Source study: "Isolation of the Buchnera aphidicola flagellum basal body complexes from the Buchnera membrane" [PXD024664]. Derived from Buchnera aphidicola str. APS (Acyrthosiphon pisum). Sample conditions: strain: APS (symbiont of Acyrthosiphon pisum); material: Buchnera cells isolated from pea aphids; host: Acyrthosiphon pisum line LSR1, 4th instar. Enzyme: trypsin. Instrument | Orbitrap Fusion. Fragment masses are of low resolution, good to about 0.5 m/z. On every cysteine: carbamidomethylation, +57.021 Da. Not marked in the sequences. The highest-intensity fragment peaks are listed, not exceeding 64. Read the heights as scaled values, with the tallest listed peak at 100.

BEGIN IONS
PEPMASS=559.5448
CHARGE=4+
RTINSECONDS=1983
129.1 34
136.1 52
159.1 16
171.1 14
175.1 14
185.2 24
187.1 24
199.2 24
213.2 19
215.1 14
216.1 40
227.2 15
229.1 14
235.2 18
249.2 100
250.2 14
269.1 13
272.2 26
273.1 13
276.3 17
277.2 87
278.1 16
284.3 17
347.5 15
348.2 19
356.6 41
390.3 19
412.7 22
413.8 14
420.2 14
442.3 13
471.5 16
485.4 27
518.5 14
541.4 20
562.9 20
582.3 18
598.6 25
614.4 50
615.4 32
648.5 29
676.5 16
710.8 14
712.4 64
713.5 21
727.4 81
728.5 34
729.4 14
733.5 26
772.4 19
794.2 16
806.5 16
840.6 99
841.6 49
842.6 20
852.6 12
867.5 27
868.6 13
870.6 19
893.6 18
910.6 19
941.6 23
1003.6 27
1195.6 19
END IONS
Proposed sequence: TNIPHIYAIGDVAGTPM(ox)LAHK
Confidence: 99%
Molecular formula: C100H159N27O29S | Matched intensity: 25% | Cleavages seen: 9 of 20 | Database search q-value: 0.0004 | From protein: Dihydrolipoyl dehydrogenase (lpdA, P57303) | Location: 303-323 | Residues the ladder does not order: T1-N2, I3-I6, I9-D11, G14-T15, P16-A19, H20-K21
Annotation: 284.3 [y2]; 712.4 [y6]; 356.6 [y6++]; 870.6 [y8]; 941.6 [y9]; 471.5 [y9++]; 216.1 [b2]; 676.5 [b6]; 420.2 [b7++]; 910.6 [b8]; 1195.6 [b11]; 129.1 [y1-H2O]; 199.2 [b2-NH3]; 136.1 [imm Y]; 713.5 [y6 13C]